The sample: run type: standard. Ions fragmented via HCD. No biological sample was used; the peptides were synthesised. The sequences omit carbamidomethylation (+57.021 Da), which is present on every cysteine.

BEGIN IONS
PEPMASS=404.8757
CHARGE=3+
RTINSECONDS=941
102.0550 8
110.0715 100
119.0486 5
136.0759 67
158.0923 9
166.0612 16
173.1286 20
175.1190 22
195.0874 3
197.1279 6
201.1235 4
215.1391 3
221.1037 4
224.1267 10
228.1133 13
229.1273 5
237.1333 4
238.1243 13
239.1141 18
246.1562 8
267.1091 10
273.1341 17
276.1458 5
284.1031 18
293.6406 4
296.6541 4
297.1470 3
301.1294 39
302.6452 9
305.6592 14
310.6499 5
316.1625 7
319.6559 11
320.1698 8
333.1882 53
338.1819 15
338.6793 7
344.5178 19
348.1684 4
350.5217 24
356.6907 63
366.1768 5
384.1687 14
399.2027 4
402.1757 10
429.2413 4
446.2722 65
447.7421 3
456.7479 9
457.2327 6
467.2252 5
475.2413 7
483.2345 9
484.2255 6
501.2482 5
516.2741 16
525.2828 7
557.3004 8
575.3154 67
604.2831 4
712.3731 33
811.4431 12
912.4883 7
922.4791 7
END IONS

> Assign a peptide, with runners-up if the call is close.
YHTVHELSAR
Posterior probability: 99%

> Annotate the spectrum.
175.1190 = y1, 246.1562 = y2, 333.1882 = y3, 446.2722 = y4, 575.3154 = y5, 712.3731 = y6, 356.6907 = y6^2, 811.4431 = y7, 912.4883 = y8, 456.7479 = y8^2, 525.2828 = y9^2, 350.5217 = y9^3, 301.1294 = b2, 402.1757 = b3, 501.2482 = b4, 319.6559 = b5^2, 158.0923 = y1-NH3, 229.1273 = y2-NH3, 316.1625 = y3-NH3, 429.2413 = y4-NH3, 557.3004 = y5-H2O, 447.7421 = y8-H2O^2, 516.2741 = y9-H2O^2, 384.1687 = b3-H2O, 483.2345 = b4-H2O, 310.6499 = b5-H2O^2, 273.1341 = a2, 399.2027 = prec-NH3^3, 173.1286 = int TV-CO, 201.1235 = int TV, 221.1037 = int HT-H2O, 237.1333 = int VH, 239.1141 = int HT, 267.1091 = int HE, 320.1698 = int HTV-H2O, 338.1819 = int HTV, 348.1684 = int VHE-H2O, 366.1768 = int VHE, 467.2252 = int TVHE, 475.2413 = int HTVH, 102.0550 = immonium E, 110.0715 = immonium H, 136.0759 = immonium Y